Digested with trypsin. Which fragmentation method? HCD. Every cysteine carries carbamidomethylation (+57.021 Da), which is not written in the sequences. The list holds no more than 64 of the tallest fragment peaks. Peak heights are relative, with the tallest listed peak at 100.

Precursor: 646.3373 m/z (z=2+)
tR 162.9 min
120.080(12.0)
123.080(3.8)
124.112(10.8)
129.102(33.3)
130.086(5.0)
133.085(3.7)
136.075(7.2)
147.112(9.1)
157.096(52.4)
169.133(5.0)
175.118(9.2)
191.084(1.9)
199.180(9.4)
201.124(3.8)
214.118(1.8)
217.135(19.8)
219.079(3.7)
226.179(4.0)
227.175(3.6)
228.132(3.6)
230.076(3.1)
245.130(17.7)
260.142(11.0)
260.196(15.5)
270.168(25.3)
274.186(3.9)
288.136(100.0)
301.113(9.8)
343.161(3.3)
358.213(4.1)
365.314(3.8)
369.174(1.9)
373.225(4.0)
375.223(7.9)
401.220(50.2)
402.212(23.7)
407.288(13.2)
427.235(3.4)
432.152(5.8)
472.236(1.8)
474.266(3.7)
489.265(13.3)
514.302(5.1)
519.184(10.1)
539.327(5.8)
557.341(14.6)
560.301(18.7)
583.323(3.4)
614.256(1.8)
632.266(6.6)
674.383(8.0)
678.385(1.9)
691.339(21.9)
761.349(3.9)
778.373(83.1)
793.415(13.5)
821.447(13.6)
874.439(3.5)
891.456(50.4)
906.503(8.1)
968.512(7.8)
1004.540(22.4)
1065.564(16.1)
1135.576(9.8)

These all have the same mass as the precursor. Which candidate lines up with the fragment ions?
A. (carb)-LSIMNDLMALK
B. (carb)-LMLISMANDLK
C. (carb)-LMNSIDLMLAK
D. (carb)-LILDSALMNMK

B, which is (carb)-LMLISMANDLK.

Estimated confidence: almost certain, 99%
Peak annotations:
ion	m/z
b2	288.14
y7	778.37
b1	157.10
y8	891.46
b3	401.22
a1	129.10
y9	1004.54
y6	691.34
internal ML-CO	217.14
y5	560.30
internal ML	245.13
y2	260.20
y4	489.27
a2	260.14
y10	1135.58
internal AND	301.11
internal LI-CO	199.18
y1	147.11
y3	375.22
internal MAND	432.15
b4	514.30
y1-NH3	130.09
internal MLI	358.21
a3	373.23
y7-NH3	761.35
internal IS	201.12
internal SM	219.08
internal LI	227.18
b5-H2O	583.32
internal NDL	343.16
internal ND	230.08
internal SM-CO	191.08
y4-NH3	472.24